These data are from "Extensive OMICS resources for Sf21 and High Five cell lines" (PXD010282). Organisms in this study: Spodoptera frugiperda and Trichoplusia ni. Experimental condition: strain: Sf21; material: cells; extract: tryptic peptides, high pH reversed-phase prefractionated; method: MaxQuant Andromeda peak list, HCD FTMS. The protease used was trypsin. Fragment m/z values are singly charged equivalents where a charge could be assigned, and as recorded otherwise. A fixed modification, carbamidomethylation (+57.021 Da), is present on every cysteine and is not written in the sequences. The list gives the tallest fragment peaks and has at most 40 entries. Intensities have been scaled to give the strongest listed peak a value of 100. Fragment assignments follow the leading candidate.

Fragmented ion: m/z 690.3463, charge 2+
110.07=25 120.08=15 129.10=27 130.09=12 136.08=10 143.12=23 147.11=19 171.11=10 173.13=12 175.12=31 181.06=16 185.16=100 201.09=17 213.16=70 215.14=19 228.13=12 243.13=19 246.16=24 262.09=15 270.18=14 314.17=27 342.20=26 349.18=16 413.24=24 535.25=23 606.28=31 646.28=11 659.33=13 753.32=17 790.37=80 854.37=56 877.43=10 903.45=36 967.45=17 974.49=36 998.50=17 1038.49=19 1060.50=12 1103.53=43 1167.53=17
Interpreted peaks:
- 175.12: y1 +R
- 349.18: y3 +SS
- 535.25: y5 +GE
- 606.28: y6 +A
- 753.32: y7 +M(+15.99)
- 854.37: y8 +T
- 967.45: y9 +I
- 1038.49: y10 +A
- 1167.53: y11 +E
- 213.16: b2 +VL
- 342.20: b3 +E
- 413.24: b4 +A
- 790.37: y8-CH4SO
- 903.45: y9-CH4SO
- 974.49: y10-CH4SO
- 1103.53: y11-CH4SO
- 185.16: a2
- 201.09: int EA
- 215.14: int IT
- 243.13: int LE
- 314.17: int LEA
Candidate: VLEAITM(+15.99)AGESSR - almost certain, 99%
Modified residues: oxidation on M7 | Calculated monoisotopic mass: 1378.6762 Da | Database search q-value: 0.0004 | Measured neutral mass: 1378.678 Da | Order not shown by the fragments: V1-L2, G9-E10